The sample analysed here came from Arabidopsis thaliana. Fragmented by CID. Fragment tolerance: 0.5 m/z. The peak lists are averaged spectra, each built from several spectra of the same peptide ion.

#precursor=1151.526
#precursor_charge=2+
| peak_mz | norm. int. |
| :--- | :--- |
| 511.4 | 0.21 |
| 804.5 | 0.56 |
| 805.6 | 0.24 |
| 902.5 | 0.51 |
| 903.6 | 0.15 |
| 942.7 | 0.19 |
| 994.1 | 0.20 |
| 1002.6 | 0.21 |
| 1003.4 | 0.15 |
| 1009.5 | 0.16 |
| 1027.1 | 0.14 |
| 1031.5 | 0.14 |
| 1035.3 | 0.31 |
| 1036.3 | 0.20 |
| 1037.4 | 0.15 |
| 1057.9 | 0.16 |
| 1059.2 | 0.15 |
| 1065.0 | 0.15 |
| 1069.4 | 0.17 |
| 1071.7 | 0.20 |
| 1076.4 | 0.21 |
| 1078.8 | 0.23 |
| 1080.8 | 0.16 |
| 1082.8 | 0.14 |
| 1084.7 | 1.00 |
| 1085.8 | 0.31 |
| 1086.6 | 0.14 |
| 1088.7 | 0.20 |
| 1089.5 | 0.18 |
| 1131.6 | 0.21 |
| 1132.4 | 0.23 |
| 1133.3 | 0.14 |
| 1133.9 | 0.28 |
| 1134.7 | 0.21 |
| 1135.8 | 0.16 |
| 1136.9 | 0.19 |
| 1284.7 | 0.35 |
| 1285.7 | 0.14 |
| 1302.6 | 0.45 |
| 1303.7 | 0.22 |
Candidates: {"(me2)-LSSSPQC(cam)TLSGSS(ph)PPVGS(ph)LPK(me2)": "low", "(me2)-LSSS(ph)PQC(cam)TLSGSSPPVGS(ph)LPK(me2)": "very low", "(me2)-LSSSPQC(cam)TLSGS(ph)SPPVGS(ph)LPK(me2)": "very low"}
The fragments leave the site open.
Peak annotations, assuming the first: 511.4 [y5-H3PO4], 804.5 [y8-H3PO4], 902.5 [y8], 903.6 [y8 M+1], 994.1 [y18++], 1002.6 [b9], 1003.4 [b9 M+1], 1069.4 [y9], 1302.6 [b13-H3PO4], 1303.7 [b13-H3PO4 M+1]